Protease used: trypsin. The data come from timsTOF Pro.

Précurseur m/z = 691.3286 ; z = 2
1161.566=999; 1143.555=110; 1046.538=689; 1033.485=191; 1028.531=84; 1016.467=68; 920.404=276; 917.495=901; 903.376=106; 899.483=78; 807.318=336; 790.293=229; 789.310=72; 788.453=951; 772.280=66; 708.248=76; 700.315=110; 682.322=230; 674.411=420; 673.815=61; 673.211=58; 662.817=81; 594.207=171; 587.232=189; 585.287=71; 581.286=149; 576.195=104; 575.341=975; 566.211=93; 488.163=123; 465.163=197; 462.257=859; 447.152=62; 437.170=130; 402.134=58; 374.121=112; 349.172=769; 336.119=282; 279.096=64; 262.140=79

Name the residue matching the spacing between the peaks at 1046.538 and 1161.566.
The gap amounts to 115.028; the matching residue is aspartate (D) at residue mass 115.027.

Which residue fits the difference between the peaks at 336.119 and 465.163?
They sit 129.044 apart, and that matches glutamate (E) (residue mass 129.043).

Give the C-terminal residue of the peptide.
Residue: lysine (K).

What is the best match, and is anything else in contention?
GYDEENVIISDK (very high, 99%)

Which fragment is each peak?
* 262.140 = y2
* 349.172 = y3
* 462.257 = y4
* 575.341 = y5
* 674.411 = y6
* 788.453 = y7
* 917.495 = y8
* 1046.538 = y9
* 1161.566 = y10
* 581.286 = y10(2+)
* 662.817 = y11(2+)
* 336.119 = b3
* 465.163 = b4
* 594.207 = b5
* 708.248 = b6
* 807.318 = b7
* 920.404 = b8
* 1033.485 = b9
* 899.483 = y8-H2O
* 1028.531 = y9-H2O
* 1143.555 = y10-H2O
* 447.152 = b4-H2O
* 576.195 = b5-H2O
* 789.310 = b7-H2O
* 790.293 = b7-NH3
* 903.376 = b8-NH3
* 1016.467 = b9-NH3
* 437.170 = a4
* 566.211 = a5
* 682.322 = prec-H2O(2+)
* 279.096 = internal YD
* 374.121 = internal DEE
* 488.163 = internal DEEN